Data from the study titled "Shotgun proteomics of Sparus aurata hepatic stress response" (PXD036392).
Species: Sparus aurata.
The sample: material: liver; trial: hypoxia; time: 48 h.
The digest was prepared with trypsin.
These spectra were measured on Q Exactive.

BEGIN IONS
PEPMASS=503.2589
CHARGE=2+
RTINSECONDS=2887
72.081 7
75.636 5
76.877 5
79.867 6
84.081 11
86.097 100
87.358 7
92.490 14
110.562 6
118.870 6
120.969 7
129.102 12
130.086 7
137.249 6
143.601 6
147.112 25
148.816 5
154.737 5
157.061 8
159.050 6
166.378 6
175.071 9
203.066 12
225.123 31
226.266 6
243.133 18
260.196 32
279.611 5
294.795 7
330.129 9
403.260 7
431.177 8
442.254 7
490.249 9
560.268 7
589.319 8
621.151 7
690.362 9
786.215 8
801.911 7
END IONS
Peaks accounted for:
147.112: y1 +K
260.196: y2 +I
490.249: y4 +DD
589.319: y5 +V
690.362: y6 +T
203.066: b2 +SD
129.102: y1-H2O
130.086: y1-NH3
175.071: a2
330.129: internal VDD
431.177: internal TVDD
72.081: immonium V
84.081: immonium K-NH3
86.097: immonium L/I
Ranked matches:
* SDLTVDDIK | confident, 99%
Mods: none | Mass error: +0.6 ppm | From protein: Glucose-6-phosphate 1-dehydrogenase (G6PD, A0A671XWC8) | Taxon: Sparus aurata | Observed mass: 1004.503 Da | Order taken from the database: S1-D2